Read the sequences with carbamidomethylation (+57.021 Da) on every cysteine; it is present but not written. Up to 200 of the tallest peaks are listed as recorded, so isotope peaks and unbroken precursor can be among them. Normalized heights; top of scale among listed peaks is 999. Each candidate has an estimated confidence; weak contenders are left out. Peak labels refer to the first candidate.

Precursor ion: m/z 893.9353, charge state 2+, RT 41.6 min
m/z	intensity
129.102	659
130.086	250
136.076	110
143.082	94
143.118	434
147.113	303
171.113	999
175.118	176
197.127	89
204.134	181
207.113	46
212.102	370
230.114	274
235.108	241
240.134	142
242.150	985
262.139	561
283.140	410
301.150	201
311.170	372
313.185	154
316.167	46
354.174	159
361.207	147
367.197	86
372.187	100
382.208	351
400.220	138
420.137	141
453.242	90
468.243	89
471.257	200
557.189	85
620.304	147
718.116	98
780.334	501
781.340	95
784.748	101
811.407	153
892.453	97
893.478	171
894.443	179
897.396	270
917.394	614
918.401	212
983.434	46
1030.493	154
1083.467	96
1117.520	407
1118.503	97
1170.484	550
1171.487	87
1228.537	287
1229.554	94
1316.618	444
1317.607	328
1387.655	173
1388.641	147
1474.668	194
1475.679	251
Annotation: y1 at 147.113, y2 at 262.139, y3 at 361.207, y5 at 620.304, y6 at 780.334, y7 at 917.394, y8 at 1030.493, y9 at 1117.520, y11 at 1316.618, y12 at 1387.655, y13 at 1474.668, b2 at 171.113, b3 at 242.150, b4 at 313.185, b5 at 400.220, b6 at 471.257, y1-H2O at 129.102, y1-NH3 at 130.086, y10-NH3 at 1228.537, b5-H2O at 382.208, b6-H2O at 453.242, a2 at 143.118, internal AA at 143.082, internal AAS-H2O at 212.102, internal AAS at 230.114, internal AAAS at 301.150, internal CQM at 420.137, y6 M+1 at 781.340, y7 M+1 at 918.401, y13 M+1 at 1475.679
Putative IDs:
#1 VAAASAAQSLHCQMVDK, almost certain, 99%
Chemical formula: C73H123N23O25S2; Calculated mass: 1785.8502 Da; Error: +3.3 ppm; Cleavages seen: 13 of 16; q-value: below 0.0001; Residues whose order the peaks leave open: V1-A2, A7-Q8, Q13-M14

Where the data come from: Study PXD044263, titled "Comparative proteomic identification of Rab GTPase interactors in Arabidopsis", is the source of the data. The origin of the sample is Arabidopsis thaliana. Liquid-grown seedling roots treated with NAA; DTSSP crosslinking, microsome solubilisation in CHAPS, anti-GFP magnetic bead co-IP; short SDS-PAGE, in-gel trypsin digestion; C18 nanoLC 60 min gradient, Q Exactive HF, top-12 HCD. Sample details: strain: Col-0; material: roots; treatment: naphthyl acetic acid; dose: 5 µM; time: 3 days after treatment (17 days growth); medium: 0.3x Murashige and Skoog, 1% sucrose, liquid; extract: anti-GFP co-immunoprecipitation of crosslinked microsomes. Protein digestion was performed with trypsin.